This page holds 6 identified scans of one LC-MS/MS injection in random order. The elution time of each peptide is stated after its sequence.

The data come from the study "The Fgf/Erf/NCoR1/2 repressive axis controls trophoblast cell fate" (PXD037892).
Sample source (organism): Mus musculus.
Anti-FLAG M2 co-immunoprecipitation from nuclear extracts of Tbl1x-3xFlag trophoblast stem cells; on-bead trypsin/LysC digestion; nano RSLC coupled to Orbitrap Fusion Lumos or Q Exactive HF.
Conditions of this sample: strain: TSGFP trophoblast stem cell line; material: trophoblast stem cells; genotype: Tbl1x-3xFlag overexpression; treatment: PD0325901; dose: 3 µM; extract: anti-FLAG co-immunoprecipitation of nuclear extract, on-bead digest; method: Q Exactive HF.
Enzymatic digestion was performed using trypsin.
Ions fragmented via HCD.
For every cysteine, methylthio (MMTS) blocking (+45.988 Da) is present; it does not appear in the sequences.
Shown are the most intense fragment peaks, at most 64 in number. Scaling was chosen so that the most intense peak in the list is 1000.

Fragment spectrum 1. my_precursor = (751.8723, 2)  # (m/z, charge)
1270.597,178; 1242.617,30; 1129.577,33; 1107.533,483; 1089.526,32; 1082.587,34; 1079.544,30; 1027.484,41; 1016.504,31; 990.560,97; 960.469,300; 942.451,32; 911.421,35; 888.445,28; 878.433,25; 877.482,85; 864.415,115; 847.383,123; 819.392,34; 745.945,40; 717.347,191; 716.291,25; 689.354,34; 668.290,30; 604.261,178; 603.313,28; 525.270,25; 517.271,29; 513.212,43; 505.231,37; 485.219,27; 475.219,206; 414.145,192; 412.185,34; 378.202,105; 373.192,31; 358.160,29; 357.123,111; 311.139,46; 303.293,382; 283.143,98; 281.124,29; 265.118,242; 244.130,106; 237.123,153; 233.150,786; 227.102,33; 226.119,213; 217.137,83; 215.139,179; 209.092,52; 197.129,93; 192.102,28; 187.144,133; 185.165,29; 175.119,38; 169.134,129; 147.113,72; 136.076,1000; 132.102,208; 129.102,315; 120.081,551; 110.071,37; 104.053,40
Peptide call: DKPVYDELFYTL, 98%
Annotated peaks:
1270.597,178 b10; 1242.617,30 unknown; 1129.577,33 unknown; 1107.533,483 b9; 1089.526,32 b9-18; 1082.587,34 unknown; 1079.544,30 a9; 1027.484,41 unknown; 1016.504,31 unknown; 990.560,97 unknown; 960.469,300 b8; 942.451,32 b8-18; 911.421,35 unknown; 888.445,28 unknown; 878.433,25 unknown; 877.482,85 unknown; 864.415,115 unknown; 847.383,123 b7; 819.392,34 a7; 745.945,40 unknown; 717.347,191 int. PVYDEL; 716.291,25 unknown; 689.354,34 unknown; 668.290,30 unknown; 604.261,178 int. PVYDE; 603.313,28 b5; 525.270,25 y4-18; 517.271,29 unknown; 513.212,43 unknown; 505.231,37 int. DELF; 485.219,27 unknown; 475.219,206 int. PVYD; 414.145,192 unknown; 412.185,34 int. FYT; 378.202,105 y3-18; 373.192,31 unknown; 358.160,29 int. DEL; 357.123,111 unknown; 311.139,46 int. FY; 303.293,382 unknown; 283.143,98 int. FY-28; 281.124,29 unknown; 265.118,242 int. YT; 244.130,106 b2; 237.123,153 int. YT-28; 233.150,786 y2; 227.102,33 b2-17; 226.119,213 b2-18; 217.137,83 unknown; 215.139,179 y2-18; 209.092,52 unknown; 197.129,93 int. PV; 192.102,28 unknown; 187.144,133 unknown; 185.165,29 unknown; 175.119,38 unknown; 169.134,129 int. PV-28; 147.113,72 unknown; 136.076,1000 imm Y; 132.102,208 y1; 129.102,315 unknown; 120.081,551 imm F; 110.071,37 unknown; 104.053,40 unknown
Eluted at 178.4 min

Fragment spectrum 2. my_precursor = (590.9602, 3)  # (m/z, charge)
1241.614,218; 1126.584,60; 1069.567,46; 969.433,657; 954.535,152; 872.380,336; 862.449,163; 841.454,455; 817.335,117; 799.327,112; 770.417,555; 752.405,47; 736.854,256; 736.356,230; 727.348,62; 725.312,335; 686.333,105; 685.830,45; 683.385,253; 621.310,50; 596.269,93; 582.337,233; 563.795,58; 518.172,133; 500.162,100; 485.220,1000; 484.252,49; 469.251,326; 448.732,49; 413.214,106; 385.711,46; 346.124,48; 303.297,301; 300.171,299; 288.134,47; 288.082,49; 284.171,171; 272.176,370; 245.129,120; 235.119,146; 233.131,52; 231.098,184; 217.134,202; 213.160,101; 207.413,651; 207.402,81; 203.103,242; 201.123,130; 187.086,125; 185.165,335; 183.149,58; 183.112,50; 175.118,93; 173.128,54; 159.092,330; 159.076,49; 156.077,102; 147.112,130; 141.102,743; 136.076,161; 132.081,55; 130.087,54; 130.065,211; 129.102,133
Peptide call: IWTEDGN[+0.9840]LASTLGQHK, 99%
Annotated peaks:
1241.614,218 y12; 1126.584,60 y11; 1069.567,46 y10; 969.433,657 unknown; 954.535,152 y9; 872.380,336 unknown; 862.449,163 unknown; 841.454,455 y8; 817.335,117 b7; 799.327,112 b7-18; 770.417,555 y7; 752.405,47 y7-18; 736.854,256 y14^2 M+1; 736.356,230 y14^2; 727.348,62 y14-18^2; 725.312,335 unknown; 686.333,105 unknown; 685.830,45 y13^2; 683.385,253 y6; 621.310,50 y12^2; 596.269,93 unknown; 582.337,233 y5; 563.795,58 y11^2; 518.172,133 unknown; 500.162,100 unknown; 485.220,1000 unknown; 484.252,49 unknown; 469.251,326 y4; 448.732,49 unknown; 413.214,106 unknown; 385.711,46 y7^2; 346.124,48 int. TED; 303.297,301 unknown; 300.171,299 b2; 288.134,47 unknown; 288.082,49 int. DGN[+0.9840]; 284.171,171 y2; 272.176,370 a2; 245.129,120 unknown; 235.119,146 unknown; 233.131,52 unknown; 231.098,184 unknown; 217.134,202 unknown; 213.160,101 unknown; 207.413,651 unknown; 207.402,81 unknown; 203.103,242 unknown; 201.123,130 unknown; 187.086,125 unknown; 185.165,335 unknown; 183.149,58 unknown; 183.112,50 unknown; 175.118,93 unknown; 173.128,54 unknown; 159.092,330 imm W; 159.076,49 unknown; 156.077,102 unknown; 147.112,130 y1; 141.102,743 unknown; 136.076,161 unknown; 132.081,55 unknown; 130.087,54 y1-17; 130.065,211 unknown; 129.102,133 y1-18
Eluted at 106.3 min

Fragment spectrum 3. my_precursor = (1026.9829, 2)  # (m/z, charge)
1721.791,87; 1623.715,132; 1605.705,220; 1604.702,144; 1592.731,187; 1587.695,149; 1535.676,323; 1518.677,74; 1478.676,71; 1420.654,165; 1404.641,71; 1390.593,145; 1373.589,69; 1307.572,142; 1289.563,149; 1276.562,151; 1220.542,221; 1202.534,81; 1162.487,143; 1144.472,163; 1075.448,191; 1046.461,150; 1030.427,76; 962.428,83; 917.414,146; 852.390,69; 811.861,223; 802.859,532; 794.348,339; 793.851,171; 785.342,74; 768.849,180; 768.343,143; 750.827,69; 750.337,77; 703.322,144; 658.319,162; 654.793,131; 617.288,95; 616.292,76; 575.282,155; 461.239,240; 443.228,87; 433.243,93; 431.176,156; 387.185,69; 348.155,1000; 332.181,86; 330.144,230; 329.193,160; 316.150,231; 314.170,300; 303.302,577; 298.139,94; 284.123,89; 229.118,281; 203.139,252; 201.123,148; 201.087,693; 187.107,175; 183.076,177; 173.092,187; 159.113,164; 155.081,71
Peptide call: EAFLNTEDKGDSLDSVEAL, 99%
Annotated peaks:
1721.791,87 b16; 1623.715,132 unknown; 1605.705,220 b15-18 M+1; 1604.702,144 b15-18; 1592.731,187 y15; 1587.695,149 unknown; 1535.676,323 b14; 1518.677,74 unknown; 1478.676,71 y14; 1420.654,165 b13; 1404.641,71 unknown; 1390.593,145 unknown; 1373.589,69 unknown; 1307.572,142 b12; 1289.563,149 b12-18; 1276.562,151 unknown; 1220.542,221 b11; 1202.534,81 b11-18; 1162.487,143 unknown; 1144.472,163 unknown; 1075.448,191 unknown; 1046.461,150 unknown; 1030.427,76 unknown; 962.428,83 unknown; 917.414,146 unknown; 852.390,69 b16-18^2; 811.861,223 b15^2; 802.859,532 b15-18^2; 794.348,339 unknown; 793.851,171 unknown; 785.342,74 unknown; 768.849,180 b14^2 M+1; 768.343,143 b14^2; 750.827,69 unknown; 750.337,77 unknown; 703.322,144 unknown; 658.319,162 b6-18; 654.793,131 unknown; 617.288,95 unknown; 616.292,76 y12-17^2; 575.282,155 b5; 461.239,240 b4; 443.228,87 b4-18; 433.243,93 a4; 431.176,156 int. DSLD; 387.185,69 int. SVEA; 348.155,1000 b3; 332.181,86 y3; 330.144,230 b3-18; 329.193,160 unknown; 316.150,231 int. DSL; 314.170,300 y3-18; 303.302,577 unknown; 298.139,94 int. DSL-18; 284.123,89 unknown; 229.118,281 int. LD; 203.139,252 y2; 201.123,148 int. SL; 201.087,693 b2; 187.107,175 int. SV; 183.076,177 b2-18; 173.092,187 a2; 159.113,164 int. SV-28; 155.081,71 unknown
Eluted at 143.1 min

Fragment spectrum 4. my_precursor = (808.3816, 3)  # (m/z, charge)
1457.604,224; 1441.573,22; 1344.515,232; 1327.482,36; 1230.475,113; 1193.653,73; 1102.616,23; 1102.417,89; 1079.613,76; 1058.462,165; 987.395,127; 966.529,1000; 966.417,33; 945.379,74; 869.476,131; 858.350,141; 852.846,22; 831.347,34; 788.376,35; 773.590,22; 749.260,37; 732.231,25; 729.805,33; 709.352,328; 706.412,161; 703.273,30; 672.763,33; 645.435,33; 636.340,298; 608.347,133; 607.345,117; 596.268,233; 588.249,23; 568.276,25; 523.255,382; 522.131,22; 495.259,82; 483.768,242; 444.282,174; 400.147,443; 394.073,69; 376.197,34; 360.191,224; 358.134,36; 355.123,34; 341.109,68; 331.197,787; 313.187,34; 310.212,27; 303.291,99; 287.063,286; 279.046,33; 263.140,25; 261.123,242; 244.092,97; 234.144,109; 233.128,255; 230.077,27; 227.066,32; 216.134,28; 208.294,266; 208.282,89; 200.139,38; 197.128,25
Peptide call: CHLPVLCEDQNLPYVYIPSK, 99%
Annotated peaks:
1457.604,224 b12; 1441.573,22 unknown; 1344.515,232 b11; 1327.482,36 b11-17; 1230.475,113 b10; 1193.653,73 y10; 1102.616,23 unknown; 1102.417,89 b9; 1079.613,76 y9; 1058.462,165 unknown; 987.395,127 b8; 966.529,1000 y8; 966.417,33 unknown; 945.379,74 unknown; 869.476,131 y7; 858.350,141 b7; 852.846,22 unknown; 831.347,34 unknown; 788.376,35 unknown; 773.590,22 unknown; 749.260,37 unknown; 732.231,25 unknown; 729.805,33 unknown; 709.352,328 b6; 706.412,161 y6; 703.273,30 unknown; 672.763,33 b11^2; 645.435,33 unknown; 636.340,298 int. PYVYI; 608.347,133 unknown; 607.345,117 y5; 596.268,233 b5; 588.249,23 int. PVLCE; 568.276,25 a5; 523.255,382 int. PYVY; 522.131,22 int. CEDQ; 495.259,82 unknown; 483.768,242 y8^2; 444.282,174 y4; 400.147,443 b3; 394.073,69 int. CED; 376.197,34 unknown; 360.191,224 int. PYV; 358.134,36 int. DQN; 355.123,34 unknown; 341.109,68 unknown; 331.197,787 y3; 313.187,34 y3-18; 310.212,27 int. LPV; 303.291,99 unknown; 287.063,286 b2; 279.046,33 int. CE; 263.140,25 int. YV; 261.123,242 int. PY; 244.092,97 int. DQ; 234.144,109 y2; 233.128,255 int. PY-28; 230.077,27 unknown; 227.066,32 unknown; 216.134,28 y2-18; 208.294,266 unknown; 208.282,89 unknown; 200.139,38 unknown; 197.128,25 int. PV
Eluted at 167.7 min

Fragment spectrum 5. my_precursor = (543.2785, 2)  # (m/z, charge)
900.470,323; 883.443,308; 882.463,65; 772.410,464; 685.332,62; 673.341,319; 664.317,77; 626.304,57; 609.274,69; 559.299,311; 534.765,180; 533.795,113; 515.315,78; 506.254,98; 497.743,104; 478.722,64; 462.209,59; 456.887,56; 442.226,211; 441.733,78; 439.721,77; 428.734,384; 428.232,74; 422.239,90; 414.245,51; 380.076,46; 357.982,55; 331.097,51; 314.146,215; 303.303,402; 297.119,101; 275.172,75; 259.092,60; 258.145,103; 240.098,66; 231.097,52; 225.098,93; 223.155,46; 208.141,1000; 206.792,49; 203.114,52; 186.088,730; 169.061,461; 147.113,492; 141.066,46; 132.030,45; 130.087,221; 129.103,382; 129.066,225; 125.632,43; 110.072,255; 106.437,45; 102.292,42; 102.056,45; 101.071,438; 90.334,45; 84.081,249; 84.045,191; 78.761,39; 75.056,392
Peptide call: GQQVNHFQK, 99%
Annotated peaks:
900.470,323 y7; 883.443,308 y7-17; 882.463,65 unknown; 772.410,464 y6; 685.332,62 unknown; 673.341,319 y5; 664.317,77 b6; 626.304,57 unknown; 609.274,69 unknown; 559.299,311 y4; 534.765,180 precursor-17^2; 533.795,113 unknown; 515.315,78 unknown; 506.254,98 y8-17^2; 497.743,104 unknown; 478.722,64 unknown; 462.209,59 unknown; 456.887,56 unknown; 442.226,211 y7-17^2; 441.733,78 unknown; 439.721,77 unknown; 428.734,384 unknown; 428.232,74 unknown; 422.239,90 y3; 414.245,51 unknown; 380.076,46 unknown; 357.982,55 unknown; 331.097,51 unknown; 314.146,215 b3; 303.303,402 unknown; 297.119,101 b3-17; 275.172,75 y2; 259.092,60 unknown; 258.145,103 y2-17; 240.098,66 unknown; 231.097,52 unknown; 225.098,93 unknown; 223.155,46 unknown; 208.141,1000 unknown; 206.792,49 unknown; 203.114,52 unknown; 186.088,730 b2; 169.061,461 b2-17; 147.113,492 y1; 141.066,46 unknown; 132.030,45 unknown; 130.087,221 y1-17; 129.103,382 y1-18; 129.066,225 unknown; 125.632,43 unknown; 110.072,255 imm H; 106.437,45 unknown; 102.292,42 unknown; 102.056,45 unknown; 101.071,438 imm Q; 90.334,45 unknown; 84.081,249 imm K-17; 84.045,191 imm Q-17; 78.761,39 unknown; 75.056,392 unknown
Eluted at 17.4 min

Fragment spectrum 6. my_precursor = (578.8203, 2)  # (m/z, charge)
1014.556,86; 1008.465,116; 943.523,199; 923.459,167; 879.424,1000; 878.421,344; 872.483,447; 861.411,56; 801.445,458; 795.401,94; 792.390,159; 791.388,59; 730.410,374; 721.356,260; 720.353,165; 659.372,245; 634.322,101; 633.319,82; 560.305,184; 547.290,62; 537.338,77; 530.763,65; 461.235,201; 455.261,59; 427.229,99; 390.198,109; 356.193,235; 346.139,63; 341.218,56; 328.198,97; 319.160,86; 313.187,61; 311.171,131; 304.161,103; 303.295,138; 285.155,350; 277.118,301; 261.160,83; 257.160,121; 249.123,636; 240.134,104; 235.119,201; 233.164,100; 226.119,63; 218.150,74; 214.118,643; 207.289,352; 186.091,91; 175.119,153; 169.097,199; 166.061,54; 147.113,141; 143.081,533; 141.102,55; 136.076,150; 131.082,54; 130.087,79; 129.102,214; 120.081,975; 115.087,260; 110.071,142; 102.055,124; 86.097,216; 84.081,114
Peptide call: AAAAAAAVVAAGDK, 99%
Annotated peaks:
1014.556,86 y12; 1008.465,116 unknown; 943.523,199 y11; 923.459,167 unknown; 879.424,1000 unknown; 878.421,344 unknown; 872.483,447 y10; 861.411,56 unknown; 801.445,458 y9; 795.401,94 unknown; 792.390,159 unknown; 791.388,59 unknown; 730.410,374 y8; 721.356,260 unknown; 720.353,165 unknown; 659.372,245 y7; 634.322,101 unknown; 633.319,82 unknown; 560.305,184 y6; 547.290,62 unknown; 537.338,77 unknown; 530.763,65 unknown; 461.235,201 y5; 455.261,59 unknown; 427.229,99 b6; 390.198,109 y4; 356.193,235 b5; 346.139,63 unknown; 341.218,56 int. AAVV; 328.198,97 a5; 319.160,86 y3; 313.187,61 int. AAAV; 311.171,131 unknown; 304.161,103 unknown; 303.295,138 unknown; 285.155,350 b4; 277.118,301 unknown; 261.160,83 unknown; 257.160,121 a4; 249.123,636 unknown; 240.134,104 unknown; 235.119,201 unknown; 233.164,100 unknown; 226.119,63 unknown; 218.150,74 unknown; 214.118,643 b3; 207.289,352 unknown; 186.091,91 unknown; 175.119,153 unknown; 169.097,199 unknown; 166.061,54 unknown; 147.113,141 y1; 143.081,533 b2; 141.102,55 unknown; 136.076,150 unknown; 131.082,54 unknown; 130.087,79 y1-17; 129.102,214 y1-18; 120.081,975 unknown; 115.087,260 a2; 110.071,142 unknown; 102.055,124 unknown; 86.097,216 unknown; 84.081,114 imm K-17
Eluted at 57.5 min